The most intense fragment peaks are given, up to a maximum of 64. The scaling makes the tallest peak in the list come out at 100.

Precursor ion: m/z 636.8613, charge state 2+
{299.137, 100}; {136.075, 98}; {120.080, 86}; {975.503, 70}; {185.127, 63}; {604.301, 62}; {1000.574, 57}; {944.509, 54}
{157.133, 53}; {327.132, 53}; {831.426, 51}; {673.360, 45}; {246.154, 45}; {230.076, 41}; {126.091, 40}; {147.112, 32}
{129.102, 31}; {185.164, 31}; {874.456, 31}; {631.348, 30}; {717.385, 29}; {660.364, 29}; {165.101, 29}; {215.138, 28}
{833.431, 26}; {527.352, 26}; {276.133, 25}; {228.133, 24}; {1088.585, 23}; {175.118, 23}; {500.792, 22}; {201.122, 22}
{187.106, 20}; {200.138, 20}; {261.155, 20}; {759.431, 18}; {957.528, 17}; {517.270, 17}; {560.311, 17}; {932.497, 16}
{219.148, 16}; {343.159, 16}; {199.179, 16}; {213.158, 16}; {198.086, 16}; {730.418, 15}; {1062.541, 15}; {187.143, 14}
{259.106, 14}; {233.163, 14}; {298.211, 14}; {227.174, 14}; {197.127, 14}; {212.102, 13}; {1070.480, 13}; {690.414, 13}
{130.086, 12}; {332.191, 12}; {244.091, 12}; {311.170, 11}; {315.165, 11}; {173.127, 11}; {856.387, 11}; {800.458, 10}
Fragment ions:
147.112,y(1) +K
261.155,y(2) +N
332.191,y(3) +A
660.364,y(6) +SQL
759.431,y(7) +V
874.456,y(8) +D
975.503,y(9) +T
1088.585,y(10) +I
185.127,b(2) +AL
298.211,b(3) +I
129.102,y(1)-H2O
130.086,y(1)-NH3
315.165,y(3)-NH3
157.133,a(2)
Assignment: ALITDVSQLANK - firm
Calculated monoisotopic mass: 1271.7085 Da | Precursor mass error: -0.4 ppm | Explained intensity: 23% | Backbone bonds with an ion: 8 of 11 | Residues whose order the peaks leave open: A1-L2, S7-L9

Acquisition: Proteins were cut into peptides with trypsin. These are HCD spectra acquired on Orbitrap Fusion.